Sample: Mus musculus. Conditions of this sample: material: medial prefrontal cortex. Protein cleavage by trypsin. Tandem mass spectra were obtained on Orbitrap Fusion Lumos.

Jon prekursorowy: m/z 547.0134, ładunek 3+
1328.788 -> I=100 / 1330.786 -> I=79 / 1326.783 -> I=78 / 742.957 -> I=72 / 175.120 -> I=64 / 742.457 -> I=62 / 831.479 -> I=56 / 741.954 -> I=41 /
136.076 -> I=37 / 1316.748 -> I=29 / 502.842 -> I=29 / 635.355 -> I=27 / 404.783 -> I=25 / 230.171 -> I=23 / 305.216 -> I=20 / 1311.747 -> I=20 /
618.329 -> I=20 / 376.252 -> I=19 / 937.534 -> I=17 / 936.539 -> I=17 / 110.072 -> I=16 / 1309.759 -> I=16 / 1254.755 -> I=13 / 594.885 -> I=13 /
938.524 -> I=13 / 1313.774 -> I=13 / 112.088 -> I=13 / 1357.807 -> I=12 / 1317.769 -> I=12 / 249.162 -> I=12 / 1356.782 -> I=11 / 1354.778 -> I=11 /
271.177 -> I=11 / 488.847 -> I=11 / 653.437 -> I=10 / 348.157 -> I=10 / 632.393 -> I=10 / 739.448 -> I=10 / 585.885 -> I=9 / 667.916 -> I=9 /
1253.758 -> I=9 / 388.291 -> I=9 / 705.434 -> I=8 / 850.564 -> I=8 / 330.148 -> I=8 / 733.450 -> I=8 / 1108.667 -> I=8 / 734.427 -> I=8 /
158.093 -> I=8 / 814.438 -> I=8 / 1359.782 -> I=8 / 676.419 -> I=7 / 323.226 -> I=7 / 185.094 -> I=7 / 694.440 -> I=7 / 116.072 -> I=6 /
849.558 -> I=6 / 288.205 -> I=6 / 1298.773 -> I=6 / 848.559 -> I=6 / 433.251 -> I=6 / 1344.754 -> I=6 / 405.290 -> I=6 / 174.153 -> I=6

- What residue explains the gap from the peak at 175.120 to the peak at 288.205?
  Taking the difference yields 113.085, in agreement with leucine or isoleucine (L/I), residue mass 113.084.

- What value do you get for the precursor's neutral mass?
  Evaluating 3 × (m/z − 1.00728) gives 1638.018 Da.

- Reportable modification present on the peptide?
  Yes. Mods: a TMTpro tag on the N-terminus and a TMTpro tag on K2.

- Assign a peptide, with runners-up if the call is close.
  [TMTpro]-AK[TMTpro]PVPSYIR, 99%

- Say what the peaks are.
  112.088 R-NH3 immonium
136.076 Y immonium
158.093 y1-NH3
175.120 y1
271.177 y2-NH3
288.205 y2
305.216 tag ion
330.148 internal PSY-H2O
348.157 internal PSY
376.252 b1
404.783 b2^2+
502.842 b4^2+
585.885 b6-H2O^2+
594.885 b6^2+
618.329 y5-NH3
632.393 y8^2+
635.355 y5
676.419 b7^2+
734.427 y6
831.479 y7

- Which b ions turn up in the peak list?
  b1, b2, b4, b6 and b7.

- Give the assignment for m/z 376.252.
  What appears at m/z 376.252 is b1, namely the first residue (A), charge 1+.

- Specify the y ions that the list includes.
  y1, y2, y5, y6, y7 and y8.

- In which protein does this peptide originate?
  Arsenite methyltransferase (As3mt, Q91WU5), residues 37 to 45.